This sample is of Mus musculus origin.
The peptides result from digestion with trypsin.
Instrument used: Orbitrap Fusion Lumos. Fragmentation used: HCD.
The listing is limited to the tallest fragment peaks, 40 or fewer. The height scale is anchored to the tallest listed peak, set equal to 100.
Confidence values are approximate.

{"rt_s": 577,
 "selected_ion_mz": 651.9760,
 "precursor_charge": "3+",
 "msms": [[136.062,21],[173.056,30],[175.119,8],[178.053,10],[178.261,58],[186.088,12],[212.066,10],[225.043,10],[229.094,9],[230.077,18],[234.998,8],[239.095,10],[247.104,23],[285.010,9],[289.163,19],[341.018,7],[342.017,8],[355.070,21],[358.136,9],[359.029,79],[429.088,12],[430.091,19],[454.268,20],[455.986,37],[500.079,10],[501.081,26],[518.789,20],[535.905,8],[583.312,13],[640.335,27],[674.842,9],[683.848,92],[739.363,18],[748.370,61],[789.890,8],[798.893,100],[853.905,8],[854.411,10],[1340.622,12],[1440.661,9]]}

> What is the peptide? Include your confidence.
DGGQTESNEEGK(tmtpro)ENR 0.99

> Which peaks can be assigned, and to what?
y11++ at 798.89, y9++ at 683.85, y10++ at 748.37, b2+ at 173.06, y8++ at 640.34, y5++ at 454.27, y6++ at 518.79, y2+ at 289.16, b3+ at 230.08, y10-H2O++ at 739.36, y7++ at 583.31, GQ internal at 186.09, y12-NH3++ at 854.41, b3-H2O+ at 212.07, y9-H2O++ at 674.84, b4+ at 358.14, y1+ at 175.12, y11-H2O++ at 789.89

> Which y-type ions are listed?
y1, y2, y5, y6, y7, y8, y9, y10 and y11.

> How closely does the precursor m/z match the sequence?
A theoretical m/z of 651.9738 puts the error at +3.3 ppm.

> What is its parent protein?
Ubiquitin-associated protein 2-like (Ubap2l, Q80X50), residues 110 to 124; the same sequence is also encoded elsewhere (other genes: 1).

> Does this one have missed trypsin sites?
1: after K12.